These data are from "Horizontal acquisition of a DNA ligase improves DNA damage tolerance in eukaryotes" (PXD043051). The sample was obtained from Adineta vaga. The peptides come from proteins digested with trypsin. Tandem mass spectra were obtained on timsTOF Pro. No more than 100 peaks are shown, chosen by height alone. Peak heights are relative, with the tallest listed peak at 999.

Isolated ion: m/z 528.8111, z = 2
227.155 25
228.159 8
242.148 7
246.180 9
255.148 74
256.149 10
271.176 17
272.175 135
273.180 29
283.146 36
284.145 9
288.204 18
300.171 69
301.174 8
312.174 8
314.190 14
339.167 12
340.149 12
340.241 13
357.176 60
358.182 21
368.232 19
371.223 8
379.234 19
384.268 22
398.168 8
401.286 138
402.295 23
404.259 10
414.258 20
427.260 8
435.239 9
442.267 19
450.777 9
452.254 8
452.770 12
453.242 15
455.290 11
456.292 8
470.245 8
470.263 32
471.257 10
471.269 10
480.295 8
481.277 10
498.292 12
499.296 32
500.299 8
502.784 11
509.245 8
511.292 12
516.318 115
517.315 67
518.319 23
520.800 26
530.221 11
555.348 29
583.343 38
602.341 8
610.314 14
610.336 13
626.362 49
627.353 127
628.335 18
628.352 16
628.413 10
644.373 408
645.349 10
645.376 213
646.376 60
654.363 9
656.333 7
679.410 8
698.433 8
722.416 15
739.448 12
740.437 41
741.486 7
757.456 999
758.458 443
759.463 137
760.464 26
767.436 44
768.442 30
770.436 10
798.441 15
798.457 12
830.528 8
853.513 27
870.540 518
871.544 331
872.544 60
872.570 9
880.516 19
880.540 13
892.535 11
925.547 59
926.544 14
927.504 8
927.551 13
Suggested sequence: WLLQDLLR
How sure: almost certain, 99%
Error: -4.8 ppm | Precursor neutral mass: 1055.608 Da | Order not fixed by the main ion series: L7-R8
Marked peaks: 242.15: LQ internal, 271.18: y2-NH3, 272.18: a2, 273.18: a2 M+1, 288.20: y2, 300.17: b2, 301.17: b2 M+1, 357.18: LQD internal, 358.18: LQD internal M+1, 379.23: y6++, 401.29: y3, 427.26: y7-NH3++, 470.26: LLQD internal, 471.27: LLQD internal M+1, 499.30: y4-NH3, 500.30: y4-NH3 M+1, 516.32: y4, 626.36: y5-H2O, 627.35: y5-NH3, 628.35: y5-NH3 M+1, 644.37: y5, 645.38: y5 M+1, 646.38: y5 M+2, 656.33: b5, 739.45: y6-H2O, 740.44: y6-NH3, 757.46: y6, 758.46: y6 M+1, 759.46: y6 M+2, 760.46: y6 M+3, 853.51: y7-NH3, 870.54: y7, 871.54: y7 M+1, 872.54: y7 M+2